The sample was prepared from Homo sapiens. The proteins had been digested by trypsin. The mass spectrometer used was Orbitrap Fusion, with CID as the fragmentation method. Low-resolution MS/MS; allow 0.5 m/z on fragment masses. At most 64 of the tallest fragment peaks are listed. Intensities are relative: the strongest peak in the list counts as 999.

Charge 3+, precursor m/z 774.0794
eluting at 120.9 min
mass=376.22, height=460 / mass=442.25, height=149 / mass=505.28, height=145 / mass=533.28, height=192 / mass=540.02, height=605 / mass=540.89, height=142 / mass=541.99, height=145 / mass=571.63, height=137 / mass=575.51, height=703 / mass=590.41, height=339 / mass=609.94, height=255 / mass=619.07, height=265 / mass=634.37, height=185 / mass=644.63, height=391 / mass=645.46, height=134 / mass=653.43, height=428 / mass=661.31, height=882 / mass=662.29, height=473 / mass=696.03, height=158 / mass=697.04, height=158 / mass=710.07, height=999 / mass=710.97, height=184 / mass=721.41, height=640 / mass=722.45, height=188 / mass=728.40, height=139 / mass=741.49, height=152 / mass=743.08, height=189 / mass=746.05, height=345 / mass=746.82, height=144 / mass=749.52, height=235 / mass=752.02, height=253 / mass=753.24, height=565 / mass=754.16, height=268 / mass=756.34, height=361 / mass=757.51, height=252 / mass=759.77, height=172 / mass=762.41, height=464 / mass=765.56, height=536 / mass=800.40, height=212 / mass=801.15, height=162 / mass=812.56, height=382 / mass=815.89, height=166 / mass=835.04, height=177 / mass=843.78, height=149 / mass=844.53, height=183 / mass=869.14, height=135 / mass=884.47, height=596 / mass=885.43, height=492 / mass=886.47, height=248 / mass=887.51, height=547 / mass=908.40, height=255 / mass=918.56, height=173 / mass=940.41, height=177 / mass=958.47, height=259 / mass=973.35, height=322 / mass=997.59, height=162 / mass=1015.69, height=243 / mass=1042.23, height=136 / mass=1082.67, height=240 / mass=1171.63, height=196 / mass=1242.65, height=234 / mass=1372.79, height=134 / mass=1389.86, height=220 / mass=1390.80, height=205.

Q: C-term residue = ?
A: K, that is, lysine.

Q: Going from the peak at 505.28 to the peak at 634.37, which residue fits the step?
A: The separation is 129.09, consistent with glutamate (E) at residue mass 129.04.

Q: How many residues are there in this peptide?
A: It has 17 residues.

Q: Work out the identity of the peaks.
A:
- 376.22: y1 +K[TMT6plex]
- 505.28: y2 +E
- 634.37: y3 +E
- 721.41: y4 +S
- 884.47: y5 +Y
- 997.59: y6 +L
- 1171.63: y8 +SS
- 1242.65: y9 +A
- 940.41: y15 2+
- 442.25: b2 +[TMT6plex]-LV
- 741.49: b5 +PMA
- 812.56: b6 +A
- 540.02: b8 2+ +HE
- 575.51: b9 2+ +A
- 619.07: b10 2+ +S
- 800.40: b13 2+ +SLY
- 908.40: b15 2+ +SE
- 973.35: b16 2+ +E
- 609.94: b10-H2O 2+
- 710.07: b12-H2O 2+
- 835.04: b14-H2O 2+
- 722.45: y4 13C

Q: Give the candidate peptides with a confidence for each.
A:
  [TMT6plex]-LVPMAAHEASSLYSEEK[TMT6plex] | very strong, 99%

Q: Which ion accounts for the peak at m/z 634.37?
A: m/z 634.37 is identified as y3, representing the last 3 residues (EEK), charge 1+.

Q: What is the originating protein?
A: Tyrosine-protein phosphatase non-receptor type 23 (PTPN23, Q9H3S7), residues 360 to 376.

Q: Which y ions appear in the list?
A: y1, y2, y3, y4, y5, y6, y8, y9 and y15.